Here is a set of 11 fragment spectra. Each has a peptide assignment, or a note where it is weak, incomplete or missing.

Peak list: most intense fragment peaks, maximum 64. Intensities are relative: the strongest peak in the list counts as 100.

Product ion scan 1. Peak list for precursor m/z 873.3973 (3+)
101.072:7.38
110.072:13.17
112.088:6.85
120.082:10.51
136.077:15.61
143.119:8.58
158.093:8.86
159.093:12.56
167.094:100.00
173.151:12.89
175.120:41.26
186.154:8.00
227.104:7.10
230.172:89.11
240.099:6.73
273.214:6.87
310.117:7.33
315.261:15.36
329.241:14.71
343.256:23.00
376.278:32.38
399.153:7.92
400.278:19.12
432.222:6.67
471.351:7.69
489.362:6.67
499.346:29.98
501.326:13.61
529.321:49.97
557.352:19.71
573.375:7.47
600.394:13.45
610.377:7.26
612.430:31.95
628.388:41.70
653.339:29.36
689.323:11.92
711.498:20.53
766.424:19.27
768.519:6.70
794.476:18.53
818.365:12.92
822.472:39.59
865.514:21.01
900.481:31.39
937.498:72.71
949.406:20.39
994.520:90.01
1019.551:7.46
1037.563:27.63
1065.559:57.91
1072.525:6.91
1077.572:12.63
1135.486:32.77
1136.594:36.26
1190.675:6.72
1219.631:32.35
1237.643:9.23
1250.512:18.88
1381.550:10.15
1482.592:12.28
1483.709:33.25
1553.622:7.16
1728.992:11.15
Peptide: [TMT6plex]-IGEVH[Carbamidomethyl]DGAATMDWMEQEQER
P(correct): 0.50
Next best: [TMT6plex]-LGEVH[Carbamidomethyl]DGAATMDWMEQEQER (confidence 0.25)
What each peak is (first sequence): 101.072 [immonium Q], 110.072 [immonium H], 112.088 [immonium R-17], 158.093 [y1-17], 159.093 [immonium W], 175.120 [y1], 230.172 [tag ion], 310.117 [int(H[Carbamidomethyl]D)], 315.261 [a1], 343.256 [b1], 400.278 [b2], 432.222 [y3], 501.326 [a3], 529.321 [b3], 600.394 [a4], 610.377 [b4-18], 628.388 [b4], 689.323 [y5], 794.476 [a5], 818.365 [y6], 822.472 [b5], 937.498 [b6], 949.406 [y7], 994.520 [b7], 1037.563 [a8], 1065.559 [b8], 1135.486 [y8], 1136.594 [b9], 1219.631 [b10-18], 1237.643 [b10], 1250.512 [y9], 1381.550 [y10], 1482.592 [y11], 1483.709 [b12]

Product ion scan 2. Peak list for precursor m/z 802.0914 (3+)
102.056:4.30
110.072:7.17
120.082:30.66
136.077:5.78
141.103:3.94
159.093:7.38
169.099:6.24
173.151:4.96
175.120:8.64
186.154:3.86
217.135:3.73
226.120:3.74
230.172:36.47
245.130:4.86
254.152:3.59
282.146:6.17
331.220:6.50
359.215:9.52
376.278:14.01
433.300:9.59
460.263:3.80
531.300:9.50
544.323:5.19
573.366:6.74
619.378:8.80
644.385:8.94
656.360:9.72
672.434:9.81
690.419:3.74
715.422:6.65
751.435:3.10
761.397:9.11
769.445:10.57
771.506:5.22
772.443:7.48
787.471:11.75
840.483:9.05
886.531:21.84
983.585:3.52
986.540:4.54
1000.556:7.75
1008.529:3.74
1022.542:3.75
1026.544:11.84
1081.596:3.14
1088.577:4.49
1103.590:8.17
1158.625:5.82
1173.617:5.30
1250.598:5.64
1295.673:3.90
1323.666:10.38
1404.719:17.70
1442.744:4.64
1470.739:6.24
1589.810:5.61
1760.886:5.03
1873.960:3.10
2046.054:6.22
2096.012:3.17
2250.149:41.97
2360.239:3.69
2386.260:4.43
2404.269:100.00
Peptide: [TMT6plex]-ETALAGIDATEFFPAWGK[TMT6plex] with a sodium ion in place of a proton (+21.982 Da) (unlocalised)
P(correct): 0.90
Next best: -
What each peak is: 102.056 [immonium E], 120.082 [immonium F], 159.093 [immonium W], 230.172 [tag ion], 331.220 [a1], 359.215 [b1], 376.278 [y1], 433.300 [y2], 460.263 [b2], 531.300 [b3], 619.378 [y3], 644.385 [b4], 690.419 [y4], 715.422 [b5], 772.443 [b6], 787.471 [y5], 1000.556 [b8], 1295.673 [a11], 1323.666 [b11], 1404.719 [y10], 1442.744 [a12], 1470.739 [b12], 1760.886 [y14], 1873.960 [y15], 2046.054 [y17], 2404.269 [p]

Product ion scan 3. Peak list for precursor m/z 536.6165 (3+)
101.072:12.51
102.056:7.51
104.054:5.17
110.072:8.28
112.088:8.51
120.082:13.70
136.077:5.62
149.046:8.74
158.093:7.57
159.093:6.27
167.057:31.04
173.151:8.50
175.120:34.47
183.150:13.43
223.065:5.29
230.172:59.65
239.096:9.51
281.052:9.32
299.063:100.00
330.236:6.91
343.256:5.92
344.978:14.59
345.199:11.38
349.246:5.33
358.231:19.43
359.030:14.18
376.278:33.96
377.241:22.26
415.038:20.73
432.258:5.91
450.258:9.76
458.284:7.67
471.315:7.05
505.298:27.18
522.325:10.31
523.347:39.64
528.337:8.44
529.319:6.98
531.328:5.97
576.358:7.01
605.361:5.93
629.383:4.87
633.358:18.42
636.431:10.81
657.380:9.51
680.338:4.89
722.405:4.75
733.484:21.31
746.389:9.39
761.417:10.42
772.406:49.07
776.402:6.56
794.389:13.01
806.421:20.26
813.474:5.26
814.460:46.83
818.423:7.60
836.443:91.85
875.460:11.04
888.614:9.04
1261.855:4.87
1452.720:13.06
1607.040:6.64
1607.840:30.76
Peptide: [TMT6plex]-QLGEDPWVGISR and a sodium ion in place of a proton (+21.982 Da), position not fixed by the fragments
P(correct): 0.90
Next best: -
What each peak is: 101.072 [immonium Q], 102.056 [immonium E], 112.088 [immonium R-17], 158.093 [y1-17], 159.093 [immonium W], 175.120 [y1], 230.172 [tag ion], 330.236 [a1], 358.231 [b1], 432.258 [y4], 471.315 [b2], 528.337 [b3], 531.328 [y5], 629.383 [a4], 657.380 [b4], 794.389 [b5], 814.460 [y7], 1607.840 [p]

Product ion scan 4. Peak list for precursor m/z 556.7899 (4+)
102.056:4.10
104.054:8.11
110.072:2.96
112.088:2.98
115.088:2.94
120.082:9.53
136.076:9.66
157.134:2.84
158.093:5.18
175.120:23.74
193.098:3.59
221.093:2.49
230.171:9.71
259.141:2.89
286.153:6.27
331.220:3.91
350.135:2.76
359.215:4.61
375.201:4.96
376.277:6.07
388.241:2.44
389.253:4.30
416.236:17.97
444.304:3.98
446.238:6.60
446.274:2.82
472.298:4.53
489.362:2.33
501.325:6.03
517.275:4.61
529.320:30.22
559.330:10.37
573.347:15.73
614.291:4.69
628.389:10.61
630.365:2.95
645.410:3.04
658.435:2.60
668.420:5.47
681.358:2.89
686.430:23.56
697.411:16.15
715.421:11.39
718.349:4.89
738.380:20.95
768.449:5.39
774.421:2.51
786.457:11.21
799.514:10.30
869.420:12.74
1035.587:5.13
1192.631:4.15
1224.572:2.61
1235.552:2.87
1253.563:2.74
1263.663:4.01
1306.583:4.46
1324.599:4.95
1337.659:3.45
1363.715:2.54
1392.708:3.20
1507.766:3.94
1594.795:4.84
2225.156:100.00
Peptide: [TMT6plex]-TIDASGLIVC[Carbamidomethyl]PGLVDLSAR with a calcium ion in place of two protons (+37.947 Da) (unlocalised)
P(correct): 0.40
Next best: -
What each peak is: 112.088 [immonium R-17], 158.093 [y1-17], 175.120 [y1], 230.171 [tag ion], 331.220 [b1], 444.304 [b2], 446.274 [y4], 559.330 [b3], 630.365 [b4], 774.421 [b6], 1224.572 [y11], 1337.659 [y12], 1507.766 [y14], 1594.795 [y15]

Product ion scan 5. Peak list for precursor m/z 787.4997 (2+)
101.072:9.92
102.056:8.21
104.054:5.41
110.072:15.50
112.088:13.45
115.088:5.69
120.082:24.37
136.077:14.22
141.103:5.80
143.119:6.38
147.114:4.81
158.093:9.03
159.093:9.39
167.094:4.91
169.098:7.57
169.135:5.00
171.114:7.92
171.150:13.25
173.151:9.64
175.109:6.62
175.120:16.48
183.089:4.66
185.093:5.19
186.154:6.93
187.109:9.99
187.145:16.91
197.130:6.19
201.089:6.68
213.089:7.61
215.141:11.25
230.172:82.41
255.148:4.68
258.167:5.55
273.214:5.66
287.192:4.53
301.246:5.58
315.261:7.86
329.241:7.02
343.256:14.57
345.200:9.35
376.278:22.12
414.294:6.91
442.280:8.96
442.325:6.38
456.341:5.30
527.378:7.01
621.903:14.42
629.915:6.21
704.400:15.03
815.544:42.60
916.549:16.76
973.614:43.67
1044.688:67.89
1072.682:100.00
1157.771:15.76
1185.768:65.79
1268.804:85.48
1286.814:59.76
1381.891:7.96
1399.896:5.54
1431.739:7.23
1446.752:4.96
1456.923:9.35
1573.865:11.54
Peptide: [TMT6plex]-IK[TMT6plex]DTGVITLGV
P(correct): 0.99
Next best: -
Calculated mass: 1572.9856 Da; Order not shown by the fragments: K2-D3, T4-G5
What each peak is: 143.119 [int(LG-28)], 171.114 [int(LG)], 175.109 [y2], 187.145 [int(IT-28)], 197.130 [int(IT-18)], 215.141 [int(IT)], 230.172 [tag ion], 315.261 [a1], 343.256 [b1], 815.544 [b3], 973.614 [b5], 1044.688 [a6], 1072.682 [b6], 1157.771 [a7], 1185.768 [b7], 1268.804 [b8-18], 1286.814 [b8], 1381.891 [b9-18], 1399.896 [b9], 1456.923 [b10]

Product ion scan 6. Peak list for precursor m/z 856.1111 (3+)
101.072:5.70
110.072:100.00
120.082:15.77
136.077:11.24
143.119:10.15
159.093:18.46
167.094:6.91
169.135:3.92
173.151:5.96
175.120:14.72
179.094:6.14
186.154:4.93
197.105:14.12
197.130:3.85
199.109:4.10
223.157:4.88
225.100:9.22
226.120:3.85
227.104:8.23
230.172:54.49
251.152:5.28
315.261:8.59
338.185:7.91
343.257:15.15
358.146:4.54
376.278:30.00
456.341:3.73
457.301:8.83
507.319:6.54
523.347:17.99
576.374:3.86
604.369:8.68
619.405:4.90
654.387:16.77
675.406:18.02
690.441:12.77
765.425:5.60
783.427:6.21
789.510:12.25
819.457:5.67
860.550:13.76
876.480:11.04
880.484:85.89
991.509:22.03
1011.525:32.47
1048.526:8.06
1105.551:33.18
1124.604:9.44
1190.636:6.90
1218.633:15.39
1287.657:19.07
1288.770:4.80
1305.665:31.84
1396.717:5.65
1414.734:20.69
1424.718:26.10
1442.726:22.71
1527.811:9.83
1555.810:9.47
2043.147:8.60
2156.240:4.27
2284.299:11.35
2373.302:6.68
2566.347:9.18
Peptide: [TMT6plex]-LNFASGGN[Deamidated]GGISHLMPEMFK[TMT6plex]
P(correct): 0.99
Next best: -
Calculated mass: 2565.3125 Da; Order not shown by the fragments: S5-G6
What each peak is: 110.072 [immonium H], 120.082 [immonium F], 197.105 [int(SH-28)], 199.109 [int(PE-28)], 223.157 [int(HL-28)], 225.100 [int(SH)], 227.104 [int(PE)], 230.172 [tag ion], 251.152 [int(HL)], 315.261 [a1], 338.185 [int(ISH)], 343.257 [b1], 358.146 [int(MPE)], 376.278 [y1], 457.301 [b2], 523.347 [y2], 576.374 [a3], 604.369 [b3], 654.387 [y3], 675.406 [b4], 765.425 [y4-18], 783.427 [y4], 819.457 [b6], 876.480 [b7], 880.484 [y5], 991.509 [b8], 1011.525 [y6], 1048.526 [b9], 1105.551 [b10], 1124.604 [y7], 1190.636 [a11], 1218.633 [b11], 1287.657 [b12-18], 1305.665 [b12], 1414.734 [a13], 1424.718 [b13-18], 1442.726 [b13], 1527.811 [a14], 1555.810 [b14]

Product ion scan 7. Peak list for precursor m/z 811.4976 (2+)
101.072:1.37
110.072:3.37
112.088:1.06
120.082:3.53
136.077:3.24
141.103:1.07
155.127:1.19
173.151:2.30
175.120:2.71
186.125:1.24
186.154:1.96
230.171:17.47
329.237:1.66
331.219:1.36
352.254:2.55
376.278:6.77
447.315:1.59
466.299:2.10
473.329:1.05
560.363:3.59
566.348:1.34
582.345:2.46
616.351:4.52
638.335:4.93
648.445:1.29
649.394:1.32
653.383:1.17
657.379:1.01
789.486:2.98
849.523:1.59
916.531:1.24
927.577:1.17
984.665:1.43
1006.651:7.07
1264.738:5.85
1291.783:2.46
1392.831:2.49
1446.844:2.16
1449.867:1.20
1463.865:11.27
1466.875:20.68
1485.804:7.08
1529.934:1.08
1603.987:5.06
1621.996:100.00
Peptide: [TMT6plex]-TGLDLVVIPSK[TMT6plex] with a sodium ion in place of a proton (+21.982 Da) (unlocalised)
P(correct): 0.35
Next best: -
What each peak is: 230.171 [tag ion], 331.219 [b1], 376.278 [y1], 473.329 [a3], 560.363 [y3], 638.335 [b4], 984.665 [y7], 1291.783 [y10], 1621.996 [p]

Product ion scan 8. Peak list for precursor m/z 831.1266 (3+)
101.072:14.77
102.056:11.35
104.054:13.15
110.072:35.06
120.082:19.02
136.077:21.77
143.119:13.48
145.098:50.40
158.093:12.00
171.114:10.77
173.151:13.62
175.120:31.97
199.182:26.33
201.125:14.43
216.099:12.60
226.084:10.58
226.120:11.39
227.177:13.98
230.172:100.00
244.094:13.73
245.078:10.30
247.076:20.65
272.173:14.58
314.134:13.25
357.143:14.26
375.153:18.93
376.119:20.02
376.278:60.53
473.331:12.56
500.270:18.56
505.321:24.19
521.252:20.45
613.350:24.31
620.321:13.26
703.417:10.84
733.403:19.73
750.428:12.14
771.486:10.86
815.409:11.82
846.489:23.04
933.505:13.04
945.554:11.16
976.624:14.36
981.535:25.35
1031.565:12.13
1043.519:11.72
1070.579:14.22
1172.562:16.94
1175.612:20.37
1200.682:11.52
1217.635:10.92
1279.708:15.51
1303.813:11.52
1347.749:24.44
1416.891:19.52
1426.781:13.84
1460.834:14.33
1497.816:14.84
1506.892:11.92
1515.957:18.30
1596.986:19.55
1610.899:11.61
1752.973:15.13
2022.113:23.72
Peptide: [TMT6plex]-INGNLGNSAVTSSLAEEVEK[TMT6plex] isolated at M+1
P(correct): 0.60
Next best: -
What each peak is: 102.056 [immonium E], 230.172 [tag ion], 376.278 [y1], 505.321 [y2], 933.505 [y6], 981.535 [b8-18], 1070.579 [b9], 1610.899 [b15-18]

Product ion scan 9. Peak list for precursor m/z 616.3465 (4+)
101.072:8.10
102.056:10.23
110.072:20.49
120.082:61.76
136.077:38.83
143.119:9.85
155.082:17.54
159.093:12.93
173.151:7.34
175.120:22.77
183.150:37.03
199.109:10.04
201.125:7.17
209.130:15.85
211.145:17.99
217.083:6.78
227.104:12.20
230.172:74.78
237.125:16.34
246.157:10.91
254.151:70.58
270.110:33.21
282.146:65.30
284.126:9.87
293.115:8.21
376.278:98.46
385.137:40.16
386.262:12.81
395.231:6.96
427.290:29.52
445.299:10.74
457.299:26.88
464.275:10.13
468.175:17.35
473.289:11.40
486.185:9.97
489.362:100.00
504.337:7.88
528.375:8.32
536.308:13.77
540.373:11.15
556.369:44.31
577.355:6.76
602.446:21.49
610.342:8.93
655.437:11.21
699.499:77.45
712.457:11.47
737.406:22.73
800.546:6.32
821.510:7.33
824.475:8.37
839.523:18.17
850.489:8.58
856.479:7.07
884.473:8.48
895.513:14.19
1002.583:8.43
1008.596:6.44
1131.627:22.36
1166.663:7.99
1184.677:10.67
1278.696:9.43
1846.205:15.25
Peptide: [TMT6plex]-GVAVVGPEVTDAELATLHAAGVR isolated at M+1
P(correct): 0.90
Next best: -
Calculated mass: 2460.3539 Da; Order not shown by the fragments: G1-V2, P7-E13, T16-L17, A19-V22
What each peak is: 102.056 [immonium E], 110.072 [immonium H], 175.120 [y1], 230.172 [tag ion], 386.262 [b2], 457.299 [b3], 473.289 [y5], 528.375 [a4], 556.369 [b4], 610.342 [y6], 655.437 [b5], 712.457 [b6], 824.475 [y8], 895.513 [y9], 1008.596 [y10]

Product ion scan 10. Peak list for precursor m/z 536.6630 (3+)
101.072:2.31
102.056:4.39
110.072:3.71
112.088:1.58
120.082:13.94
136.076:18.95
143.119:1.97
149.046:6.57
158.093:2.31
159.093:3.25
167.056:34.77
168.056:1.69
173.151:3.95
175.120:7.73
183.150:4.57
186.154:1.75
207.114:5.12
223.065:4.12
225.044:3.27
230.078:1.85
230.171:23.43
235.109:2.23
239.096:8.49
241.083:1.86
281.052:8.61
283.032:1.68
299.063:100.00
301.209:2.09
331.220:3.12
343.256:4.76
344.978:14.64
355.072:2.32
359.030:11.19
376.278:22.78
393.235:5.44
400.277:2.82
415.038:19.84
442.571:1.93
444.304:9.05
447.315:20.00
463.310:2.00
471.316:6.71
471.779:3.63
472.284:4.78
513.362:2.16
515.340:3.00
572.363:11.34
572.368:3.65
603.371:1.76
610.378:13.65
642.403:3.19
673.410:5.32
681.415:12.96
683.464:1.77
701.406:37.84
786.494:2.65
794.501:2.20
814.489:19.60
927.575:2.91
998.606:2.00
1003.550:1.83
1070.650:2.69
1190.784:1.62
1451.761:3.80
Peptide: [TMT6plex]-TLQELIAYAK[TMT6plex]
P(correct): 0.99
Next best: -
Calculated mass: 1606.9700 Da; Order not shown by the fragments: none
What each peak is: 101.072 [immonium Q], 102.056 [immonium E], 136.076 [immonium Y], 230.171 [tag ion], 331.220 [b1], 376.278 [y1], 444.304 [b2], 447.315 [y2], 572.363 [b3], 610.378 [y3], 673.410 [a4], 681.415 [y4], 701.406 [b4], 786.494 [a5], 794.501 [y5], 814.489 [b5], 927.575 [b6], 998.606 [b7]

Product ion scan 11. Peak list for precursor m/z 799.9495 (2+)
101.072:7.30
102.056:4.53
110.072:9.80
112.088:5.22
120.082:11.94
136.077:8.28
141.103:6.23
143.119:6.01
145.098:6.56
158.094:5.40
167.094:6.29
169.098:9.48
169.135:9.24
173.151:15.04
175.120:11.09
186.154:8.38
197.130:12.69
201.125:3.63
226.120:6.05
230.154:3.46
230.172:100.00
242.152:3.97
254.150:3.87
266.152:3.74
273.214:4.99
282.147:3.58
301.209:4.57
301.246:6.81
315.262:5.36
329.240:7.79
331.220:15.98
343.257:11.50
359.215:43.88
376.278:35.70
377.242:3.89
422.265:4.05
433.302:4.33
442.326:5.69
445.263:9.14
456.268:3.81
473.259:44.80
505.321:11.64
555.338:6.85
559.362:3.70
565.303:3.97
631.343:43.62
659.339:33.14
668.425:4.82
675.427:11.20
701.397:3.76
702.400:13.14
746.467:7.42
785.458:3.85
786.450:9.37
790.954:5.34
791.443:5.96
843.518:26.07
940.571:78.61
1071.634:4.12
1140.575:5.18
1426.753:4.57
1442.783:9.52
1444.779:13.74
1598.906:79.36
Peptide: [TMT6plex]-ENWPPAGLEK[TMT6plex]
P(correct): 0.99
Next best: -
Calculated mass: 1597.8870 Da; Order not shown by the fragments: G7-L8
What each peak is: 102.056 [immonium E], 141.103 [int(PA-28)], 169.098 [int(PA)], 226.120 [int(PAG)], 230.172 [tag ion], 242.152 [int(AGL)], 266.152 [int(PPA)], 331.220 [a1], 359.215 [b1], 376.278 [y1], 422.265 [y6^2], 445.263 [a2], 473.259 [b2], 505.321 [y2], 565.303 [int(PPAGLE)], 631.343 [a3], 659.339 [b3], 675.427 [y4], 746.467 [y5], 790.954 [p-18^2], 791.443 [p-17^2], 843.518 [y6], 940.571 [y7], 1598.906 [p]

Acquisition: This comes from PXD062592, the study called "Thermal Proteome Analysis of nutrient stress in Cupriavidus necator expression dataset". The biological source of the sample is Cupriavidus necator H16. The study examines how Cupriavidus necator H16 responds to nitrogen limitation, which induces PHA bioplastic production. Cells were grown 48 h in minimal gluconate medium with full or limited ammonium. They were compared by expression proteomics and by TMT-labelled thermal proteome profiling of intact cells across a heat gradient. Digestion was done with trypsin. The data come from Q Exactive. Fragments with a clear isotope pattern were recalculated as singly charged ions.